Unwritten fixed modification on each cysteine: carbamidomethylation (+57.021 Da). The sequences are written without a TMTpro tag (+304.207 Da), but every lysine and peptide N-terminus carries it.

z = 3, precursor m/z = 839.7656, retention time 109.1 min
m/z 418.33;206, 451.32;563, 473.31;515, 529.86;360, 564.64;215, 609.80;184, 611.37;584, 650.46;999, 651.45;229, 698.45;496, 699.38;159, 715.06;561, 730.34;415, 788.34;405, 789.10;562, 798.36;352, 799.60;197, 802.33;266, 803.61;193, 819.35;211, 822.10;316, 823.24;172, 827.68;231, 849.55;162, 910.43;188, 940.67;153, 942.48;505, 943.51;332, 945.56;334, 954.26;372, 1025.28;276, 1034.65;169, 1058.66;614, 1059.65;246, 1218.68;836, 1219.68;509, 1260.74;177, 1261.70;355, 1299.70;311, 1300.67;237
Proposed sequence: FAQFFLCPLFDESCK
Estimated confidence: 0.99
Modifications: only the fixed ones
Molecular formula: C105[13C]14H175N21[15N]4O30S2
Calculated mass: 2516.2729 Da
Explained intensity: 67%
Bond coverage: 9 of 14
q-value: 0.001
Order not shown by the fragments: F1-F4, P8-L9, D11-E12
Annotation:
451.32 y(1)
609.80 b(7)²⁺
611.37 y(2)
650.46 y(8)²⁺
698.45 y(3)
699.38 y(3) isotope
715.06 b(9)²⁺
730.34 y(9)²⁺
788.34 b(10)²⁺
798.36 b(4)
910.43 b(12)²⁺
942.48 y(5)
943.51 y(5) isotope
945.56 b(5)
954.26 b(13)²⁺
1025.28 b(14)-H2O²⁺ or y(14)-NH3²⁺
1058.66 b(6)
1059.65 b(6) isotope
1218.68 b(7)
1219.68 b(7) isotope
1299.70 y(8)
1300.67 y(8) isotope

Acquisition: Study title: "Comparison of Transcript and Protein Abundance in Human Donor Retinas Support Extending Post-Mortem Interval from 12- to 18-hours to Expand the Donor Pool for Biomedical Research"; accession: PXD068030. Organism(s): Homo sapiens. Sample details: material: retina (macular punch inferior to fovea); mixed in multiplex: post-mortem interval 12 h and 18 h, 7 donors; fraction: high pH fraction 40% acetonitrile. Proteolytic enzyme: trypsin. MS instrument: Orbitrap Eclipse | fragmentation: CID. MS2 resolution: low (0.5 m/z tolerance).